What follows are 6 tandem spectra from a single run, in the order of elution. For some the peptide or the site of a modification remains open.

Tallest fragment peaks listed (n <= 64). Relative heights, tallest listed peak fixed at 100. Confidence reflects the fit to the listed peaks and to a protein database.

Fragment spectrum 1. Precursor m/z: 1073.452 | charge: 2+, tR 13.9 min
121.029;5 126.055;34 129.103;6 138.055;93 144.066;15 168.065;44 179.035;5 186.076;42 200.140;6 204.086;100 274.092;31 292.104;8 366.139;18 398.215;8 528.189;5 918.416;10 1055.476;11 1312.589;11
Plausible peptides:
#1 GFSC[Methylthio]HKQEQQGYNTDTTR | 60%
What each peak is:
121.029;5[unassigned] 126.055;34[unassigned] 129.103;6[unassigned] 138.055;93[unassigned] 144.066;15[unassigned] 168.065;44[unassigned] 179.035;5[unassigned] 186.076;42[unassigned] 200.140;6[unassigned] 204.086;100[unassigned] 274.092;31[unassigned] 292.104;8[unassigned] 366.139;18[unassigned] 398.215;8[unassigned] 528.189;5[unassigned] 918.416;10[unassigned] 1055.476;11[y9+] 1312.589;11[y11+]

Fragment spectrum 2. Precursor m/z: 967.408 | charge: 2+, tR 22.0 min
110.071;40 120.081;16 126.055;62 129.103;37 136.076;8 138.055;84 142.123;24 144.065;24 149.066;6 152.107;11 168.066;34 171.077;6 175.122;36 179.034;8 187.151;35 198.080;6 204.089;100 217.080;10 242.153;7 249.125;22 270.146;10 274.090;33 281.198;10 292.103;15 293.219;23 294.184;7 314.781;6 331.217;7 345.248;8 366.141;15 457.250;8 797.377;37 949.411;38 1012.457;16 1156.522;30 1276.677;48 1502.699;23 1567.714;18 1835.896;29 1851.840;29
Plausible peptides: none found

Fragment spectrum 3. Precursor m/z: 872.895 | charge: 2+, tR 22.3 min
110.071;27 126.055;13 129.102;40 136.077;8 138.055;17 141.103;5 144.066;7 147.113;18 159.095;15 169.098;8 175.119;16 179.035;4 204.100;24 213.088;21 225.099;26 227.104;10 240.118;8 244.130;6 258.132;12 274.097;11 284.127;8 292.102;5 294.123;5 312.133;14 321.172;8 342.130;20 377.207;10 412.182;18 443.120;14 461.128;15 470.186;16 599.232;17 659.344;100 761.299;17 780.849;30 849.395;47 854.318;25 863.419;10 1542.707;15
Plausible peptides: not identified

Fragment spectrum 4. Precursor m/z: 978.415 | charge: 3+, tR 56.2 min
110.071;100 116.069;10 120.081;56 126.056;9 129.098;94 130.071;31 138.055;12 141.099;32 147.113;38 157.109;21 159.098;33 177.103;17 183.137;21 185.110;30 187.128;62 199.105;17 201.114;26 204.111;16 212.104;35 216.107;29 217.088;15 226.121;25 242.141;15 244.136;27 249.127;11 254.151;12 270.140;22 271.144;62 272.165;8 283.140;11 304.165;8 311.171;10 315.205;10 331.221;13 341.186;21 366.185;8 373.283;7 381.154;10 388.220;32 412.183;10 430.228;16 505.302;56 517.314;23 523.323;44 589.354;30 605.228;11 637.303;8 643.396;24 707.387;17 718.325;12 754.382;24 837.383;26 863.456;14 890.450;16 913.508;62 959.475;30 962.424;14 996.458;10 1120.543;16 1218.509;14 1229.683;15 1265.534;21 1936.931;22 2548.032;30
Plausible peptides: no reliable match

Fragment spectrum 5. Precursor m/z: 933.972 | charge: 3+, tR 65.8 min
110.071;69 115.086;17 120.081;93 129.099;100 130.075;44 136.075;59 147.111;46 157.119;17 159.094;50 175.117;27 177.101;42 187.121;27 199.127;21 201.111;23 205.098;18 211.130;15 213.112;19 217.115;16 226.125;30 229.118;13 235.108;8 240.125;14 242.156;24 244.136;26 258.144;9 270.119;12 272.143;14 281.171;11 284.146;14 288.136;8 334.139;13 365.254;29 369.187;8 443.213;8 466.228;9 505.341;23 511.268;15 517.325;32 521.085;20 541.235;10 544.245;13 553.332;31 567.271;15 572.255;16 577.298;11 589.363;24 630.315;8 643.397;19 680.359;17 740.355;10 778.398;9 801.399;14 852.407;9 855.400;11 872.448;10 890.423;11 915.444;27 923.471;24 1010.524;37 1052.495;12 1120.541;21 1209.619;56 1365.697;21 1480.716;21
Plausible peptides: unassigned

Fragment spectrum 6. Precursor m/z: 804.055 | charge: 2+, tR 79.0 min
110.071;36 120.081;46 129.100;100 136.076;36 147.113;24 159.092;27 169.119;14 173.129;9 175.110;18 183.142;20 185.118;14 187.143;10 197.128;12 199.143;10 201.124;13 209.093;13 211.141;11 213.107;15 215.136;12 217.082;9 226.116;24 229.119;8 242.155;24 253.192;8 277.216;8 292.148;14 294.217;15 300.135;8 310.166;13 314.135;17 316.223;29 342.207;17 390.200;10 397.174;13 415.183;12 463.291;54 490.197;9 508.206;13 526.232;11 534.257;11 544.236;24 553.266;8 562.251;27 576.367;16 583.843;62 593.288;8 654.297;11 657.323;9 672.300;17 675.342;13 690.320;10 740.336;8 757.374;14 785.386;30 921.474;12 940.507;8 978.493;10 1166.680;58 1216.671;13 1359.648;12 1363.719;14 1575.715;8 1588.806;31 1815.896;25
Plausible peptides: unassigned

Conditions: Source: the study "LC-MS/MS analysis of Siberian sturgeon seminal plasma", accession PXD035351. The sample material stems from Acipenser baerii. Seminal plasma by double centrifugation, 3 kDa concentration; TCEP reduction, MMTS alkylation, trypsin digestion, HLB desalting; Evosep One with C18 column, Orbitrap Exploris 480 DDA HCD, four MS1 ranges (350-600, 600-800, 800-1400, 350-1400 m/z). The sample: material: seminal plasma; treatment: LH-RH injection. The protein sample was treated with trypsin for digestion. Instrument for these spectra: Orbitrap Exploris 480.